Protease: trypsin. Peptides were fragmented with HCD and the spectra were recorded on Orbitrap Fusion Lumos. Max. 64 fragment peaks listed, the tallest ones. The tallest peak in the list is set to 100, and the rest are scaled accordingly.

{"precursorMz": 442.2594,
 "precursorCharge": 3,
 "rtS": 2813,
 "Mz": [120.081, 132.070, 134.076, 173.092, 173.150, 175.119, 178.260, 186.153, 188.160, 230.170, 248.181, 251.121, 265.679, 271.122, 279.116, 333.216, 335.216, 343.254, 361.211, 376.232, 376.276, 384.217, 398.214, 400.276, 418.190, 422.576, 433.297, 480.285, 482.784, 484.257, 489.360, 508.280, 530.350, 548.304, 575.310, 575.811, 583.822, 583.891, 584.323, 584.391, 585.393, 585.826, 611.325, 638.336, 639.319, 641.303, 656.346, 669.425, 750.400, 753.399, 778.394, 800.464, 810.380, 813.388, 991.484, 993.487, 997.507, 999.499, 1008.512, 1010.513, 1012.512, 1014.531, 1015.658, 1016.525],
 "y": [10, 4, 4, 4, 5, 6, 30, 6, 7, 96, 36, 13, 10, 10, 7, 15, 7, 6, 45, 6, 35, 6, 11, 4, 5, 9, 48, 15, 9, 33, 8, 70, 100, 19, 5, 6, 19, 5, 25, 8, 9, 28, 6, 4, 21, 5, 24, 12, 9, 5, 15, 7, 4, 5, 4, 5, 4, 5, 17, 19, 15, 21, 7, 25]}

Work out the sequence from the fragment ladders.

The precursor at m/z 442.2594, charge 3+, has a neutral mass of 1323.756 Da.

Reading the y ions from the C-terminus, with water plus a proton (19.018) as the start:
y1 376.276: +357.258 = K(+229.16)
y2 433.297: +57.021 = G
y3 530.350: +97.053 = P
Last y ion to MH+: 794.41 = an open gap

Start at 1.007 (a proton) and follow the b series from the N-terminus:
b1 361.211: +360.204 = M with the terminal +229.16
b2 508.280: +147.069 = F
b3 639.319: +131.039 = M

Across the two ladders, b 639.319 to the complement of y 530.350: 156.10 = R

With a calculated mass of 1323.756 Da, (tmt)-MFMRPGK(tmt) is the matched peptide.

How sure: 99%
Interpreted peaks:
| m/z | ion |
|---|---|
| 376.276 | y1+ |
| 433.297 | y2+ |
| 530.350 | y3+ |
| 265.679 | y3++ |
| 482.784 | y6++ |
| 361.211 | b1+ |
| 508.280 | b2+ |
| 639.319 | b3+ |
| 398.214 | b4++ |
| 669.425 | y4-NH3+ |
| 335.216 | y4-NH3++ |
| 800.464 | y5-NH3+ |
| 778.394 | b4-NH3+ |
| 333.216 | a1+ |
| 480.285 | a2+ |
| 611.325 | a3+ |
| 251.121 | int(FM-CO) |
| 279.116 | int(FM) |
| 120.081 | imm(F) |
| 230.170 | intact tag |